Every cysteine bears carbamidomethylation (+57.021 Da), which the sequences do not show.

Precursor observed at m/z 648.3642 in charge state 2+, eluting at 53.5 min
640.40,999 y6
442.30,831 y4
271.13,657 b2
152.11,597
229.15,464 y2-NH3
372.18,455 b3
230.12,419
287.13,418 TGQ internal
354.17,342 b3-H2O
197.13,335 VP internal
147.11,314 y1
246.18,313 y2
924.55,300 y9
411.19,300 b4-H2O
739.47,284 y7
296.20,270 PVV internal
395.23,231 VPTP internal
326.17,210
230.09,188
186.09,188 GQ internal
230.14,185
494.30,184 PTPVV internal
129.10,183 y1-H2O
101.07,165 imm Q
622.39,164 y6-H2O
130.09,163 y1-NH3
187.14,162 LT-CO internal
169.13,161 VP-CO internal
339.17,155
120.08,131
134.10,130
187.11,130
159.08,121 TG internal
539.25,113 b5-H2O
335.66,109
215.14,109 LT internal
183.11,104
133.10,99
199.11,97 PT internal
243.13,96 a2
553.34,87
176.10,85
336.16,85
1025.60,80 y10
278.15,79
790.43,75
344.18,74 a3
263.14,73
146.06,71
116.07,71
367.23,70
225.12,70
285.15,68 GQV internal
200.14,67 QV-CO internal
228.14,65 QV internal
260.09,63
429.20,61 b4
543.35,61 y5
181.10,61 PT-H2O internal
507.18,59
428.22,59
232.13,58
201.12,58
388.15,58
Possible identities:
  [Acetyl]-DLTGQVPTPVVK | almost certain, 99%
Molecular formula: C58H98N14O19
Calculated mass: 1294.7133 Da
Precursor mass error: +0.4 ppm
Bonds covered: 9 of 11
Protein's organism: Homo sapiens
Neutral mass: 1294.714 Da
Residues whose order the peaks leave open: D1-L2, P9-V10

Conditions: Origin (species): Homo sapiens. Proteolytic enzyme: trypsin. Fragmentation used: HCD.